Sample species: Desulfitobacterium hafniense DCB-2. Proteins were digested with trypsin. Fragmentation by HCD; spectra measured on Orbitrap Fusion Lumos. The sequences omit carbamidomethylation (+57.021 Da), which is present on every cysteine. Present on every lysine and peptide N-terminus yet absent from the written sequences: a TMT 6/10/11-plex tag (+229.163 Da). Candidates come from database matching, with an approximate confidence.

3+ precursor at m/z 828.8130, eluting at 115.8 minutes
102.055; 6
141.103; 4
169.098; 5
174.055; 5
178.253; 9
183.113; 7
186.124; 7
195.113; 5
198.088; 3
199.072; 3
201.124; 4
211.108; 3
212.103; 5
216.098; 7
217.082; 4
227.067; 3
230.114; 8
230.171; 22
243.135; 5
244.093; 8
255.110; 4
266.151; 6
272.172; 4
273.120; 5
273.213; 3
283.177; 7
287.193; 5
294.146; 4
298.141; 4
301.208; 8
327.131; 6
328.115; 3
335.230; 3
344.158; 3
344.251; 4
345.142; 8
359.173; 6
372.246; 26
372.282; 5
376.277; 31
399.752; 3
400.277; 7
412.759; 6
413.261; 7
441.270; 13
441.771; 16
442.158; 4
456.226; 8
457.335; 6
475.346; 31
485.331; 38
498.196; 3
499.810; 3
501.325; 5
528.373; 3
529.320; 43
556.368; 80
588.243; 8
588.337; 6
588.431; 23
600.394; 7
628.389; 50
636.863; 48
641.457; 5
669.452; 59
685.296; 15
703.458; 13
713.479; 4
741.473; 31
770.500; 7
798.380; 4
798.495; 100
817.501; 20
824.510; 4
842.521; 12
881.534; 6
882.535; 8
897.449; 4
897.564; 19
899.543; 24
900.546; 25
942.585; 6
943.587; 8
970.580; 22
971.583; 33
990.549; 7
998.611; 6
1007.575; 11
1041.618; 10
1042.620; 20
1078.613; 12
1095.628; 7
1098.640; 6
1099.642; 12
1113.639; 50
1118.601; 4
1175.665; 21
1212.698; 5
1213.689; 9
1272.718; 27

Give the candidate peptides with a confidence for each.
1) AAIALEVTDVPPAW(kyn)NDIVK 90%

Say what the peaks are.
- 376.277: y1
- 475.346: y2
- 588.431: y3
- 703.458: y4
- 817.501: y5
- 1007.575: y6
- 1078.613: y7
- 1175.665: y8
- 588.337: y8²⁺
- 1272.718: y9
- 636.863: y9²⁺
- 301.208: b1
- 372.246: b2
- 485.331: b3
- 556.368: b4
- 669.452: b5
- 798.495: b6
- 897.564: b7
- 998.611: b8
- 1113.639: b9
- 1212.698: b10
- 990.549: y6-NH3
- 1095.628: b9-H2O
- 273.213: a1
- 344.251: a2
- 457.335: a3
- 528.373: a4
- 641.457: a5
- 770.500: a6
- 141.103: internal PA-CO
- 169.098: internal PA
- 183.113: internal VT-H2O
- 195.113: internal PP
- 199.072: internal TD-H2O
- 201.124: internal VT
- 217.082: internal TD
- 243.135: internal LE
- 266.151: internal PPA
- 359.173: internal PAW(kyn)
- 456.226: internal PPAW(kyn)
- 588.243: internal PAW(kyn)ND
- 685.296: internal PPAW(kyn)ND
- 102.055: Imm-E
- 230.171: intact tag

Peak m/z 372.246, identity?
At m/z 372.246 the ion is b2, which denotes the first 2 residues (AA), charge 1+.

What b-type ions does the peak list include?
b1, b2, b3, b4, b5, b6, b7, b8, b9 and b10.

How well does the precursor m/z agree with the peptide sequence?
Error in ppm: +5.2 (calculated m/z 828.8087).

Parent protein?
CO dehydrogenase/acetyl-CoA synthase delta subunit, TIM barrel (Dhaf_2793, B8FX98), residues 54 to 72.